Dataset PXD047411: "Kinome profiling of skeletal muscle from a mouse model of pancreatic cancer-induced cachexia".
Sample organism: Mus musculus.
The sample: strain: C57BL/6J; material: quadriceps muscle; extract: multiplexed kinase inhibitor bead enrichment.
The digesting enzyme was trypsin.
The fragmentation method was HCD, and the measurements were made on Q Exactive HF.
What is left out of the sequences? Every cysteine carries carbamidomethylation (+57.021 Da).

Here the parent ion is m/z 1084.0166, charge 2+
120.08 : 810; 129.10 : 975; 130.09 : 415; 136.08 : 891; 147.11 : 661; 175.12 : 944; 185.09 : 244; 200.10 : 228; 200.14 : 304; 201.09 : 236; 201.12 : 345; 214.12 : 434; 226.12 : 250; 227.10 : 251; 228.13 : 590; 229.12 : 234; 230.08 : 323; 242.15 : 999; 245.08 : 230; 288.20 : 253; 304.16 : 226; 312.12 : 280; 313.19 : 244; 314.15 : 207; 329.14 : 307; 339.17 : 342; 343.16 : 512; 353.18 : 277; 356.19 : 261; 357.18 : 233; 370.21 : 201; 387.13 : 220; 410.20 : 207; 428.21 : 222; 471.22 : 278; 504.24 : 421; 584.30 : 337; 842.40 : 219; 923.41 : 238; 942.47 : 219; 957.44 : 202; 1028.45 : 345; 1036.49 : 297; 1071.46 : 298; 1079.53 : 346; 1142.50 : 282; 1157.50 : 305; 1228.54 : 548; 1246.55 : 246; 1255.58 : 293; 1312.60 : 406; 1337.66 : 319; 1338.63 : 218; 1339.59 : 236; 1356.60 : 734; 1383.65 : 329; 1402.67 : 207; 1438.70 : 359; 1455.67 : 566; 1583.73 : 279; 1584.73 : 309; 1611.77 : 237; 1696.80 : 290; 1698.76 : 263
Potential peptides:
* NDLQLQVQAEADGLAD(-18.01)AEER, probability 80%
* another sequence or form, probability 20%
What each peak is:
y1: 175.12
y2: 304.16
y4: 504.24
y8: 842.40
y10: 1028.45
y11: 1157.50
y12: 1228.54
y13: 1356.60
y14: 1455.67
y15: 1583.73
y16: 1696.80
b2: 230.08
b3: 343.16
b4: 471.22
b5: 584.30
int. GLA: 242.15
int. QAE: 329.14
int. GLAD(-18.01): 339.17
int. LAD(-18.01)A: 353.18
int. QVQ: 356.19
int. DLQ: 357.18
int. QLQ: 370.21
int. VQAE: 428.21
y15 isotope: 1584.73